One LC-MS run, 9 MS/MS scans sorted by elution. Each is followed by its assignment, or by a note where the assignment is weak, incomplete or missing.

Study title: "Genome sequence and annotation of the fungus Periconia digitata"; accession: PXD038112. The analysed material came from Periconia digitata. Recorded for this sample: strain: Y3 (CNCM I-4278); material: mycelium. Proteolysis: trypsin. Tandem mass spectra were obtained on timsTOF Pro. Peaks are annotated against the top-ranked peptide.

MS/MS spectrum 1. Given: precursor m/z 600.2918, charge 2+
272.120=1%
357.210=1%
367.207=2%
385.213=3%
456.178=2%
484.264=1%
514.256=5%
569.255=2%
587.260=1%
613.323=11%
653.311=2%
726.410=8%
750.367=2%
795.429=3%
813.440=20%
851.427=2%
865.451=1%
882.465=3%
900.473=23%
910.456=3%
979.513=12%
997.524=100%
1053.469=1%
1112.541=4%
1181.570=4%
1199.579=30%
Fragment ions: {"385.21": "y3+ +HTK", "514.26": "y4+ +E", "613.32": "y5+ +V", "726.41": "y6+ +I", "813.44": "y7+ +S", "900.47": "y8+ +S", "997.52": "y9+ +P", "1112.54": "y10+ +D", "587.26": "b6+", "1053.47": "b10+", "367.21": "y3-H2O+", "795.43": "y7-H2O+", "882.47": "y8-H2O+", "979.51": "y9-H2O+", "456.18": "b5-H2O+", "569.26": "b6-H2O+", "272.12": "a3+", "1199.58": "parent+"}
Top hit: SDPSSIVEHTK
Posterior probability: 0.99
Bond coverage: 9 of 10
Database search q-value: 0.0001

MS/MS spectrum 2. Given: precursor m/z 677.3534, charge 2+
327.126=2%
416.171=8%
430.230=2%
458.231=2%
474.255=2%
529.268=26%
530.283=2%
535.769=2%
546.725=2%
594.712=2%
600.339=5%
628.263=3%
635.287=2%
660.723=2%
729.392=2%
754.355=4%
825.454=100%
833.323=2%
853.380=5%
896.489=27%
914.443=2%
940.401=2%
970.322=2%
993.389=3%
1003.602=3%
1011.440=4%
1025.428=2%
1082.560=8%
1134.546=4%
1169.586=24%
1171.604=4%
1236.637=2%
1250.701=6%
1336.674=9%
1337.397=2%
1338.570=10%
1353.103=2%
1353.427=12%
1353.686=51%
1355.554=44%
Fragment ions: {"600.34": "y6+", "825.45": "y8+ +PQ", "896.49": "y9+ +A", "1082.56": "y11+ +GE", "1169.59": "y12+ +S", "458.23": "b5+", "529.27": "b6+ +A", "430.23": "a5+"}
Top hit: AISGEAPQAPVASR
Posterior probability: 0.75

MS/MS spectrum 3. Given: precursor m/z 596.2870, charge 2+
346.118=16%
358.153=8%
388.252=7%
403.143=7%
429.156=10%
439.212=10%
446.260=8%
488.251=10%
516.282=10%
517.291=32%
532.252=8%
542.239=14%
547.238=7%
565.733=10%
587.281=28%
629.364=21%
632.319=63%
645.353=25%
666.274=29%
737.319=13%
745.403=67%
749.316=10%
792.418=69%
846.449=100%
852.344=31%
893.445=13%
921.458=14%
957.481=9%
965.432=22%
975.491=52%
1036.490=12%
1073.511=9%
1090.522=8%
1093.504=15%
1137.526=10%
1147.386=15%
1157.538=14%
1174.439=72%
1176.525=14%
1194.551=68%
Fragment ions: {"388.25": "y4+", "517.29": "y5+ +E", "632.32": "y6+ +D", "745.40": "y7+ +I", "846.45": "y8+ +T", "975.49": "y9+ +E", "488.25": "y9++", "1090.52": "y10+ +D", "346.12": "b3+ +TDE", "957.48": "y9-H2O+", "429.16": "b4-H2O+", "542.24": "b5-H2O+", "587.28": "parent-H2O++"}
Top hit: TDETIDEVAAK
Posterior probability: 0.99
Bond coverage: 7 of 10
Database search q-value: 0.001

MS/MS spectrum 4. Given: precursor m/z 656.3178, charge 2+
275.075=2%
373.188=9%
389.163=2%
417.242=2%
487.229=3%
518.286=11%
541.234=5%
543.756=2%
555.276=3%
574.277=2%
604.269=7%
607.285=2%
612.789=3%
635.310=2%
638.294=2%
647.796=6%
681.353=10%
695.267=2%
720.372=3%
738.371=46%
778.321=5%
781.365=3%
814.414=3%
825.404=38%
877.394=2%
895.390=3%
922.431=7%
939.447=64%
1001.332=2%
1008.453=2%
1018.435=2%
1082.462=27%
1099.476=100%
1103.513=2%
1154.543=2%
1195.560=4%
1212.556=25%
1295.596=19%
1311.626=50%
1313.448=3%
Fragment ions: {"417.24": "y3+ +IER", "518.29": "y4+ +T", "681.35": "y5+ +Y", "738.37": "y6+ +G", "825.40": "y7+ +S", "939.45": "y8+ +N", "1099.48": "y9+ +C[Carbamidomethyl]", "1212.56": "y10+ +L", "373.19": "b3+ +VLC[Carbamidomethyl]", "487.23": "b4+ +N", "895.39": "b8+", "541.23": "y9-H2O++", "1311.63": "parent+"}
Top hit: VLC[Carbamidomethyl]NSGYTIER
Posterior probability: 0.99
Bond coverage: 8 of 10
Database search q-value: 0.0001

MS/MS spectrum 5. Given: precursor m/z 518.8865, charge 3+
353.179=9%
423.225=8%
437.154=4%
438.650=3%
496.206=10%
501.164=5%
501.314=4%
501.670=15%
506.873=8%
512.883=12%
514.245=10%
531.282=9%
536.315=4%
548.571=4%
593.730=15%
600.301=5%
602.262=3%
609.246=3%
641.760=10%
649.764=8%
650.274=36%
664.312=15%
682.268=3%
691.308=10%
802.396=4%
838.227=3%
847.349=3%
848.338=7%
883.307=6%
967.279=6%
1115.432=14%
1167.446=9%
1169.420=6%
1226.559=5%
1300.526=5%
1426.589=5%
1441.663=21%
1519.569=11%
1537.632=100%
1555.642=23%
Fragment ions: {"531.28": "y4+", "691.31": "y5+ +C[Carbamidomethyl]", "501.16": "y7++ +E[Cation:Fe]Q", "649.76": "y10++ +LAI", "1426.59": "y11+ +Q", "353.18": "b3-NH3+", "423.23": "b4-H2O+", "536.32": "b5-H2O+", "512.88": "parent-H2O+++"}
Top hit: QQLAIEQC[Carbamidomethyl]NIER, carrying an iron(III) ion in place of three protons (+52.911 Da) at an undetermined site
Posterior probability: 0.40

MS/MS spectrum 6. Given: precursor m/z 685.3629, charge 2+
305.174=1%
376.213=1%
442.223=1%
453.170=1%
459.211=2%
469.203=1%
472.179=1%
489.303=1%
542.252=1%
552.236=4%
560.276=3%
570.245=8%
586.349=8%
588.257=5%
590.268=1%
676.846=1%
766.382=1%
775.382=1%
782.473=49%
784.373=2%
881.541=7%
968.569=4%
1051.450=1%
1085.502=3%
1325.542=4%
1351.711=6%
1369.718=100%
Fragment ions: {"305.17": "y3+ +ASK", "376.21": "y4+ +A", "489.30": "y5+ +I", "586.35": "y6+ +P", "782.47": "y8+ +PV", "881.54": "y9+ +V", "968.57": "y10+ +S", "588.26": "b6+", "784.37": "b8+ +PV", "570.25": "b6-H2O+", "766.38": "b8-H2O+", "676.85": "parent-NH3++", "1369.72": "parent+"}
Top hit: TN[Deamidated]GQSVPVPIAASK
Posterior probability: 0.85
Bond coverage: 7 of 13
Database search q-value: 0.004

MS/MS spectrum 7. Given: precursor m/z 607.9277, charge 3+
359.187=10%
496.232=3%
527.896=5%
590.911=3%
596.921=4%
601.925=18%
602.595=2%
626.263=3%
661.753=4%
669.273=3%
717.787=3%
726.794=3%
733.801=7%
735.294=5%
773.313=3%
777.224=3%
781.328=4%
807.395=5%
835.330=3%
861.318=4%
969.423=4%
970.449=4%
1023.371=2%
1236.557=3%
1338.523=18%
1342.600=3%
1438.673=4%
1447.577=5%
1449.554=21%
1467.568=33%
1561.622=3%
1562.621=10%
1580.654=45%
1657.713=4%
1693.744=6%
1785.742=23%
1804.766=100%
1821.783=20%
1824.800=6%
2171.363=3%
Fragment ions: {"359.19": "y3+ +PDK", "1023.37": "y8+", "669.27": "y11++ +SVQ", "733.80": "y12++ +E", "1449.55": "y12-NH3+", "1561.62": "y13-H2O+", "1562.62": "y13-NH3+", "781.33": "y13-H2O++", "601.93": "parent-H2O+++", "1821.78": "parent+"}
Top hit: ELIESVQYPVDHPDK with an iron(III) ion in place of three protons (+52.911 Da) (unlocalised)
Posterior probability: 0.40

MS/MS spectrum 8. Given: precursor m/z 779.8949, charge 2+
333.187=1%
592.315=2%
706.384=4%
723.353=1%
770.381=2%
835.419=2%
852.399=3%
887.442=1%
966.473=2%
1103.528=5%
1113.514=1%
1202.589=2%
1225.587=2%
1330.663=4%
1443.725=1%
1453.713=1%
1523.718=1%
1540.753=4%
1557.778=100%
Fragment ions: {"333.19": "y2+ +WK", "706.38": "y5+ +PYL", "835.42": "y6+ +E", "966.47": "y7+ +M", "1103.53": "y8+ +H", "1202.59": "y9+ +V", "1330.66": "y10+ +Q", "1443.73": "y11+ +L", "592.32": "b5+", "723.35": "b6+ +M", "852.40": "b7+ +E", "1225.59": "b10+ +PYL", "770.38": "parent-H2O++", "1557.78": "parent+"}
Top hit: NLQVHMEPYLWK picked at isotope +1
Posterior probability: 0.99
Bond coverage: 8 of 11
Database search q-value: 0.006

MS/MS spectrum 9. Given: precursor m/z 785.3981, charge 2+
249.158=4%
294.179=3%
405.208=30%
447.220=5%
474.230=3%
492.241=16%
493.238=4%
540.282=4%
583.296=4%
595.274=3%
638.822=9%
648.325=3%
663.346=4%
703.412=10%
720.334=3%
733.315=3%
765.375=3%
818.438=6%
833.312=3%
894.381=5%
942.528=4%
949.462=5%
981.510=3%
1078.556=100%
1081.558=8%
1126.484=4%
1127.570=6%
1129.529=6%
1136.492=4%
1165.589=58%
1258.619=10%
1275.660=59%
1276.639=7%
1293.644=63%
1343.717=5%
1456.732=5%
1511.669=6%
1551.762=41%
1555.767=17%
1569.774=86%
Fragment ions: {"703.41": "y6+", "818.44": "y7+ +D", "981.51": "y8+ +Y", "1078.56": "y9+ +P", "1165.59": "y10+ +S", "583.30": "y10++", "1293.64": "y11+ +Q", "405.21": "b3+ +YIQ", "492.24": "b4+ +S", "1126.48": "b9+", "638.82": "y11-NH3++", "474.23": "b4-H2O+", "249.16": "a2+"}
Top hit: YIQSPYDC[Carbamidomethyl]VLAIK
Posterior probability: 0.99
Bond coverage: 7 of 12
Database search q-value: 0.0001